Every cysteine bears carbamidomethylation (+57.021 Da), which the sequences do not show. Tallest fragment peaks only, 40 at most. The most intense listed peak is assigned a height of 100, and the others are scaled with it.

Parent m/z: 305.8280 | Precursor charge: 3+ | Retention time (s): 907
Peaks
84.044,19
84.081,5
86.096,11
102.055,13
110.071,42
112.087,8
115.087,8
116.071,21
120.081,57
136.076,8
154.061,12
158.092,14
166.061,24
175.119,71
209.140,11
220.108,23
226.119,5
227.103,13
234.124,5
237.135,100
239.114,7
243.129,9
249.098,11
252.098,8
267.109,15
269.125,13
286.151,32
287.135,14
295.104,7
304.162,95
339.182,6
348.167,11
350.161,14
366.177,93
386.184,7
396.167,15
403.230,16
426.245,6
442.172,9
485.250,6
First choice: VHEFVER (prob. 0.99)
Mods: none | Monoisotopic mass: 914.4610 Da | Bond coverage: 5 of 6 | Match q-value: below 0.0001 | Observed mass: 914.462 Da | Residues the ladder does not order: V1-H2
Fragment matches: 237.135 [b2], 304.162 [y2], 366.177 [b3], 175.119 [y1], 120.081 [immonium F], 110.071 [immonium H], 286.151 [y2-H2O], 84.044 [immonium E-H2O], 403.230 [y3], 267.109 [int(HE)], 158.092 [y1-NH3], 287.135 [y2-NH3], 102.055 [immonium E], 209.140 [a2], 249.098 [int(HE-H2O)], 348.167 [b3-H2O], 112.087 [immonium R-NH3], 239.114 [int(HE-CO)]

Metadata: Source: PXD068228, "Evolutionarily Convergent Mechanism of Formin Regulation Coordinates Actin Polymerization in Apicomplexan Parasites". The sample was taken from Toxoplasma gondii ME49. The sample: strain: ME49; extract: in-gel tryptic digest. Cleaved with trypsin. Spectrometer: Orbitrap Eclipse.